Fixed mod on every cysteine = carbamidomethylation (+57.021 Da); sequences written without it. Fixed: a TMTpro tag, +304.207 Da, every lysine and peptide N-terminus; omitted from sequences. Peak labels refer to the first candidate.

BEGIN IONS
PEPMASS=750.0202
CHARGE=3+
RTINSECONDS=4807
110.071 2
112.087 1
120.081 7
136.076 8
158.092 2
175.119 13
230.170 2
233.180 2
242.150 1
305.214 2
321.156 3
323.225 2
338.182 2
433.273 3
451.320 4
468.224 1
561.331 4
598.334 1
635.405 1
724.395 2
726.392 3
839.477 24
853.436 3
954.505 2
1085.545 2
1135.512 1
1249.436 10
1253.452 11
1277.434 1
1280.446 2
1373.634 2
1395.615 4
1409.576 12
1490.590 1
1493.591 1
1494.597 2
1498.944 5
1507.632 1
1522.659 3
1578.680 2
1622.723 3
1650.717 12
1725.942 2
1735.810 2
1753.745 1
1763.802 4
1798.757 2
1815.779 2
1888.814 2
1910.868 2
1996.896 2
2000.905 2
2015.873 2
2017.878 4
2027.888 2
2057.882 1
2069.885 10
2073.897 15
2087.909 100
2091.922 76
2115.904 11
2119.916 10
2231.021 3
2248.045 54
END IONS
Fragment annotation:
2248.045 precursor
839.477 y(6)
175.119 y(1)
1650.717 b(10)
1409.576 b(8)
136.076 imm(Y)
120.081 imm(F)
1763.802 b(11)
561.331 b(2)
1522.659 b(9)
433.273 b(1)
321.156 y(2)-NH3
1622.723 a(10)
726.392 y(5)
1373.634 y(10)
1910.868 b(12)
724.395 b(3)
1085.545 y(8)
305.214 tag ion
954.505 y(7)
1815.779 y(13)
158.092 y(1)-NH3
1798.757 y(13)-NH3
338.182 y(2)
1735.810 a(11)
598.334 y(4)
112.087 imm(R-NH3)
1507.632 y(11)-NH3
468.224 y(3)-NH3
Match: QQYEQCMDLQLFYR plus a sodium ion in place of a proton (+21.982 Da), site not determined (prob. 0.90)

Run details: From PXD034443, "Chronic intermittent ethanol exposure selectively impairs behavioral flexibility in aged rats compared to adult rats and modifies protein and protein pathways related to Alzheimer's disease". Sample origin: Rattus norvegicus. Sample details: material: hippocampus; time: aged (70 weeks old at start); tmt mix: ethanol gavage and water gavage rats; fraction: 24. Cleaved with trypsin. Instrument | Q Exactive HF.